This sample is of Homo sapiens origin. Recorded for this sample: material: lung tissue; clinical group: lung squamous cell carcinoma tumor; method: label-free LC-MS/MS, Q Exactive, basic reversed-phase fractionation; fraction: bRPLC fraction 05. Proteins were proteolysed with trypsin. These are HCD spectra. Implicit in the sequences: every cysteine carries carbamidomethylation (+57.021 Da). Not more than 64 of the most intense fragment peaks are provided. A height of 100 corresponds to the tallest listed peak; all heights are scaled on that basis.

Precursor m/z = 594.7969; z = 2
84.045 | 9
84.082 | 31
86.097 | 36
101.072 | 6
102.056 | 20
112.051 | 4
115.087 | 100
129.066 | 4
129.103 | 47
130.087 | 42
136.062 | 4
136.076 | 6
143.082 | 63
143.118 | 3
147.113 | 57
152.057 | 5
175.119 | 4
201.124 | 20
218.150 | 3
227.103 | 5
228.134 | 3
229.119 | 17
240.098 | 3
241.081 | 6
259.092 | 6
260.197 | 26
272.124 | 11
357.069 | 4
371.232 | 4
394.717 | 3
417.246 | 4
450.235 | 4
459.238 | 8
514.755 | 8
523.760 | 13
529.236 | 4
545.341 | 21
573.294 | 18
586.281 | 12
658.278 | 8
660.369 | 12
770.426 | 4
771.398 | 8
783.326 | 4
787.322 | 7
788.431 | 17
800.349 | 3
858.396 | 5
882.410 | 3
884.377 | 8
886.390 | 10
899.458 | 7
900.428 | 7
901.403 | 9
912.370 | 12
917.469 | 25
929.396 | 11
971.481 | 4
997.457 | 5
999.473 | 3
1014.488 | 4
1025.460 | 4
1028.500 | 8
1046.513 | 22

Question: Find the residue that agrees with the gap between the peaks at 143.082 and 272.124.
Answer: The gap comes to 129.042. The residue that fits is glutamate (E), residue mass 129.043.

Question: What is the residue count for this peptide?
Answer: A total of 9 residues.

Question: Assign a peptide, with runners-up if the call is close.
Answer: [Carbamyl]-VEEQDREIK
Estimated confidence: confident, 99%

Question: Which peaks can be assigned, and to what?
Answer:
84.045	E-H2O immonium
84.082	K-NH3 immonium
86.097	L/I immonium
101.072	Q immonium
102.056	E immonium
115.087	a1+
129.103	y1-H2O+
130.087	y1-NH3+
143.082	b1+
147.113	y1+
241.081	internal EE-H2O
259.092	internal EE
260.197	y2+
272.124	b2+
371.232	y3-H2O+
394.717	y6++
450.235	y7-H2O++
459.238	y7++
514.755	y8-H2O++
523.760	y8++
529.236	internal EQDR
545.341	y4+
586.281	prec-NH3++
660.369	y5+
771.398	y6-NH3+
783.326	b6-NH3+
788.431	y6+
800.349	b6+
899.458	y7-H2O+
901.403	a7+
912.370	b7-NH3+
917.469	y7+
929.396	b7+
1025.460	b8-NH3+
1028.500	y8-H2O+
1046.513	y8+

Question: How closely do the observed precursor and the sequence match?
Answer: The theoretical m/z is 594.7964, which gives an error of +0.9 ppm.

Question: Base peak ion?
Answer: m/z 115.087 represents a1+, namely the first residue (V), charge 1+, minus CO.

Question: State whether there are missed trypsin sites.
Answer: Cleavage did not occur after R6; the total is 1.